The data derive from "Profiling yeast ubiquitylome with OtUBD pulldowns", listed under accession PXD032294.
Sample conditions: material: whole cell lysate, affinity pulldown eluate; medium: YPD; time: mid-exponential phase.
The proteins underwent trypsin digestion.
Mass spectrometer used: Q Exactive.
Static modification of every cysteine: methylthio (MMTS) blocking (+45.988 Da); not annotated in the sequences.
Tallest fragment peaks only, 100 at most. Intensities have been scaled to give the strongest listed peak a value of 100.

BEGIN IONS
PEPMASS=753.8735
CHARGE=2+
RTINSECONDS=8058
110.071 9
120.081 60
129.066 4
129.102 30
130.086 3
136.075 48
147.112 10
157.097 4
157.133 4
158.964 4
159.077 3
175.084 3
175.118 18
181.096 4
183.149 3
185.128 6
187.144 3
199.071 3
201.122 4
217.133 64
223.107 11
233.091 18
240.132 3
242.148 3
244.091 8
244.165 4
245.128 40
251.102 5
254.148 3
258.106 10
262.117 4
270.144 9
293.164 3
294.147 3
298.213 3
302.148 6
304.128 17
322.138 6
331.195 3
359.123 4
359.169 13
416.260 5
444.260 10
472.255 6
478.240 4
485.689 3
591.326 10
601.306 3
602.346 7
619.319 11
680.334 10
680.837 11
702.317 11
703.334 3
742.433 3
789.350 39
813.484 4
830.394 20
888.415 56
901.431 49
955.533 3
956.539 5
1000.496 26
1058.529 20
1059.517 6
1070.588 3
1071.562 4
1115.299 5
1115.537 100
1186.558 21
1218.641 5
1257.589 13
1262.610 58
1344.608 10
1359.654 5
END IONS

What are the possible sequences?
FPFGGIVSSNYYR [very high]

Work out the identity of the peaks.
120.081 -> Imm-F; 136.075 -> Imm-Y; 175.118 -> y_1+; 217.133 -> a_2+; 245.128 -> b_2+; 262.117 -> internal FGG; 302.148 -> internal PFG; 359.169 -> internal PFGG; 472.255 -> internal PFGGI; 591.326 -> a_6+; 601.306 -> b_6-H2O+; 619.319 -> b_6+; 680.334 -> y_12++; 680.837 -> y_12++ 13C; 702.317 -> y_5+; 789.350 -> y_6+; 888.415 -> y_7+; 1058.529 -> y_9+; 1115.537 -> y_10+; 1262.610 -> y_11+; 1359.654 -> y_12+

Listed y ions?
y1, y5, y6, y7, y9, y10, y11 and y12.

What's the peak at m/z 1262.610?
That peak, m/z 1262.610, is y_11+: the last 11 residues (FGGIVSSNYYR), charge 1+.